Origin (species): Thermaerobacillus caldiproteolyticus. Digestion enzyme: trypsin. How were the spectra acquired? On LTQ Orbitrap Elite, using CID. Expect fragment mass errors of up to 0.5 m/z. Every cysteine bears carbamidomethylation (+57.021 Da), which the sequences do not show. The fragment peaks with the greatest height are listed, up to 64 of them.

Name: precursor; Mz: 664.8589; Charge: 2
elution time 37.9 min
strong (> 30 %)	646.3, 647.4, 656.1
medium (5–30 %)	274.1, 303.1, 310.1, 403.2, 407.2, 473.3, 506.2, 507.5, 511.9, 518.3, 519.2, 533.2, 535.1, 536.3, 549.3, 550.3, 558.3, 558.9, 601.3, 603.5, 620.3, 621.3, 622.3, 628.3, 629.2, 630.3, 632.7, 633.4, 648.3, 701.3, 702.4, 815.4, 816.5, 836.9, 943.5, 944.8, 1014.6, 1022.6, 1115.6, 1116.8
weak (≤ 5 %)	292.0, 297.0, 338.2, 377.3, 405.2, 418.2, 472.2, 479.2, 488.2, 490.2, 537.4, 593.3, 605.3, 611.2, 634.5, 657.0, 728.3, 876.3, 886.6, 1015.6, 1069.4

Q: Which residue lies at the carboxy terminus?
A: Lysine, written K.

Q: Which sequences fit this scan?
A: NVTAGANPMGIRK, 99%

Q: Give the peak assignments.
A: 303.1 y2+, 472.2 y9++, 473.3 y4+, 558.3 y11++, 611.2 b7-NH3+, 628.3 b7+, 656.1 parent-H2O++, 701.3 y6+, 702.4 y6+ isotope, 815.4 y7+, 816.5 y7+ isotope, 886.6 y8+, 943.5 y9+, 1014.6 y10+, 1015.6 y10+ isotope, 1115.6 y11+

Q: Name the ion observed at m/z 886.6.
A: m/z 886.6 is y8+: the last 8 residues (ANPMGIRK), charge 1+.